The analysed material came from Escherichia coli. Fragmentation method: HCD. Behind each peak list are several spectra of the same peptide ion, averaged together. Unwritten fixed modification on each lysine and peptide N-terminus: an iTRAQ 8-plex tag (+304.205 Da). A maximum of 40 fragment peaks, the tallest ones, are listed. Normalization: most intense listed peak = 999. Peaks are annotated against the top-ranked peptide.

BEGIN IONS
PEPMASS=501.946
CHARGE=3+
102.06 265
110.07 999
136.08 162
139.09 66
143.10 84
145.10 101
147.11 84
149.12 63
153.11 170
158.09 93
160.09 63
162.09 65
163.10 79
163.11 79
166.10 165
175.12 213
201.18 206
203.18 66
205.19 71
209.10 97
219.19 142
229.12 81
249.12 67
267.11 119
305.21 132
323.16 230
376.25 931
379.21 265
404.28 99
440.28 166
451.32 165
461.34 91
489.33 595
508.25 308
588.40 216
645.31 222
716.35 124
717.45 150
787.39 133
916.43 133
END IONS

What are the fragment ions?
175.12 is y(1) +R, 379.21 is y(3) +FG, 508.25 is y(4) +E, 645.31 is y(5) +H, 323.16 is y(5)²⁺, 716.35 is y(6) +A, 787.39 is y(7) +A, 916.43 is y(8) +E, 376.25 is b(1) +A, 489.33 is b(2) +I, 588.40 is b(3) +V, 717.45 is b(4) +E, 158.09 is y(1)-NH3, 461.34 is a(2), 209.10 is int AH, 229.12 is int VE, 267.11 is int HE, 102.06 is Imm-E, 110.07 is Imm-H, 305.21 is whole tag

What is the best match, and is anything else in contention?
AIVEAAHEFGR
Reliability: 0.99
Other contenders: none

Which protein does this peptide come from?
NAD(P) transhydrogenase subunit alpha (pntA, P07001), residues 141 to 151.

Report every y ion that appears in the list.
y1, y3, y4, y5, y6, y7 and y8.